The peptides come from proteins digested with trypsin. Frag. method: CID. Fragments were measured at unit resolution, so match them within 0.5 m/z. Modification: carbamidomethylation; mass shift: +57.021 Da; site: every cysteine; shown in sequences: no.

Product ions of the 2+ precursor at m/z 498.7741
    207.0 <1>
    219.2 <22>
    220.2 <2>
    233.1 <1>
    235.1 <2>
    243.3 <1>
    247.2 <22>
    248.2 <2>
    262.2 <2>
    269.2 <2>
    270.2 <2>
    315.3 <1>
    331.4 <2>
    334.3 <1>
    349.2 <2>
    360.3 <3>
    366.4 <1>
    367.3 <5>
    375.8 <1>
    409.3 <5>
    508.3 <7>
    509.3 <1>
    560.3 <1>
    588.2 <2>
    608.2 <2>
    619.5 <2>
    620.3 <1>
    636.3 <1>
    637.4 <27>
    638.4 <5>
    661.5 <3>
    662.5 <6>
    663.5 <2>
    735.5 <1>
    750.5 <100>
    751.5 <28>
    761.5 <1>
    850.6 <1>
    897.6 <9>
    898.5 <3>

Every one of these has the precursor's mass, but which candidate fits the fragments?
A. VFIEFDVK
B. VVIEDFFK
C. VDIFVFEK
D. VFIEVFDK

The answer is D, VFIEVFDK.

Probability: 99%
Marked peaks:
750.5: y6+
751.5: y6+ 13C
637.4: y5+
247.2: b2+
219.2: a2+
897.6: y7+
508.3: y4+
409.3: y3+
638.4: y5+ 13C
360.3: b3+
898.5: y7+ 13C
509.3: y4+ 13C